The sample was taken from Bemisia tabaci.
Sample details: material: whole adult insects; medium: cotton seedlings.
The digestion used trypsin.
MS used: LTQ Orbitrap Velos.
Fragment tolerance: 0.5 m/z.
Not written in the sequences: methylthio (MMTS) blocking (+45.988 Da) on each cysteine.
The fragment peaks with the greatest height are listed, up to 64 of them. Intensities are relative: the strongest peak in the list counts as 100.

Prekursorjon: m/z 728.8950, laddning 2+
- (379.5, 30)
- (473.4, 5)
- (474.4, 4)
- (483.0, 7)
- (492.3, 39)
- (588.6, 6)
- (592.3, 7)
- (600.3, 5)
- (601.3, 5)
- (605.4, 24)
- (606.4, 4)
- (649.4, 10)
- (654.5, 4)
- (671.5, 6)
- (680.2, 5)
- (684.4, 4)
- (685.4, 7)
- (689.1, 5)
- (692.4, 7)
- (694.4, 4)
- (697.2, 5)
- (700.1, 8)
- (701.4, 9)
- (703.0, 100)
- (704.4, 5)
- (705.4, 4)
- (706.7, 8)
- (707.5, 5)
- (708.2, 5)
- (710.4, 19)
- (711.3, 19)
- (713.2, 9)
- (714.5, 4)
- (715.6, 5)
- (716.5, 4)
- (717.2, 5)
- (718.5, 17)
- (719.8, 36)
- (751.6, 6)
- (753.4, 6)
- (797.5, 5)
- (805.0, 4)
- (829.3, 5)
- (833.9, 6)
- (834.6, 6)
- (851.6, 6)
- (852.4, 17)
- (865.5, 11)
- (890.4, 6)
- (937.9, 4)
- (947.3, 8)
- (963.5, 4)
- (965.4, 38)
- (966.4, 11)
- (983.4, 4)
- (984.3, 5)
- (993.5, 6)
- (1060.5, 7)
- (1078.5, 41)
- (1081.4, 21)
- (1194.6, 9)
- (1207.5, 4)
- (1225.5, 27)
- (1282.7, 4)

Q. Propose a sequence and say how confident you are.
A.
#1 DFIDTFLLLFGR 0.99

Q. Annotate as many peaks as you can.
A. y4+ (492.3); b5+ (592.3); y5+ (605.4); y5+ M+1 (606.4); y11++ (671.5); y6-NH3+ (701.4); a6+ (711.3); y6+ (718.5); parent-H2O++ (719.8); b7+ (852.4); y7+ (865.5); b8-H2O+ (947.3); b8+ (965.4); b9-H2O+ (1060.5); b9+ (1078.5); y9+ (1081.4); y10+ (1194.6); b10-H2O+ (1207.5); b10+ (1225.5); b11+ (1282.7)